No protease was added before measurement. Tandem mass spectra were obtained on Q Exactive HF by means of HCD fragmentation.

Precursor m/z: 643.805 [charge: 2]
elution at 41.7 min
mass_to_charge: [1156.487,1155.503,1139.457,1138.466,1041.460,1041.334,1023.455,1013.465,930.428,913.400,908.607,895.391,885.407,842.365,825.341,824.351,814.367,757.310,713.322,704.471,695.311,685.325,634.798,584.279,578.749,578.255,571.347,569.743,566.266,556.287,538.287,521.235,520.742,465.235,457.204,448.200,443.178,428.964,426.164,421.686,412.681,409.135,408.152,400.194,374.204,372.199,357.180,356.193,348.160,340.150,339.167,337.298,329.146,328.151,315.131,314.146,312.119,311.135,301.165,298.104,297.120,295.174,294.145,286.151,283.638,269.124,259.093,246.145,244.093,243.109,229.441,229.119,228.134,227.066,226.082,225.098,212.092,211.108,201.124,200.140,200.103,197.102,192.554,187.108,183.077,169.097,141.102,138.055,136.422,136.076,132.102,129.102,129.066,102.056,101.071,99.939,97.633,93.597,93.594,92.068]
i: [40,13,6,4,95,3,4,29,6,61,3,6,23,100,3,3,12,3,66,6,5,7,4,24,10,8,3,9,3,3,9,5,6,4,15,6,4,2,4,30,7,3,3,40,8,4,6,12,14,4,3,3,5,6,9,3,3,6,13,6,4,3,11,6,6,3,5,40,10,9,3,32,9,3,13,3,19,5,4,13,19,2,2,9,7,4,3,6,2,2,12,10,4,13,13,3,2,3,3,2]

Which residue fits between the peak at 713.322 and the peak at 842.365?
Gap of 129.043 observed, consistent with residue mass 129.043 for glutamate (E).

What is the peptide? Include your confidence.
RENPSEEAQNL (very strong, 99%)

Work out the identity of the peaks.
101.071 -> imm Q, 102.056 -> imm E, 132.102 -> y1, 200.103 -> int AQ, 226.082 -> int EN-H2O, 228.134 -> y2-H2O, 229.119 -> y2-NH3, 243.109 -> int QN, 244.093 -> int EN, 246.145 -> y2, 259.093 -> int EE, 269.124 -> b2-NH3, 283.638 -> b5-H2O++, 286.151 -> b2, 311.135 -> int EAQ-H2O, 314.146 -> int AQN, 329.146 -> int EAQ, 348.160 -> b6-H2O++, 356.193 -> y3-H2O, 357.180 -> y3-NH3, 372.199 -> a3, 374.204 -> y3, 400.194 -> b3, 412.681 -> b7-H2O++, 421.686 -> b7++, 443.178 -> int PSEE, 448.200 -> b8-H2O++, 457.204 -> b8++, 521.235 -> b9++, 556.287 -> a5, 566.266 -> b5-H2O, 569.743 -> b10-NH3++, 578.255 -> b10++, 584.279 -> b5, 634.798 -> p-H2O++, 685.325 -> a6, 695.311 -> b6-H2O, 713.322 -> b6, 814.367 -> a7, 824.351 -> b7-H2O, 825.341 -> b7-NH3, 842.365 -> b7, 885.407 -> a8, 895.391 -> b8-H2O, 913.400 -> b8, 1013.465 -> a9, 1023.455 -> b9-H2O, 1041.460 -> b9, 1138.466 -> b10-NH3, 1155.503 -> b10

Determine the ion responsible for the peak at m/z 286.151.
m/z 286.151 is due to b2, that is, the first 2 residues (RE), charge 1+.

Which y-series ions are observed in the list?
y1, y2 and y3.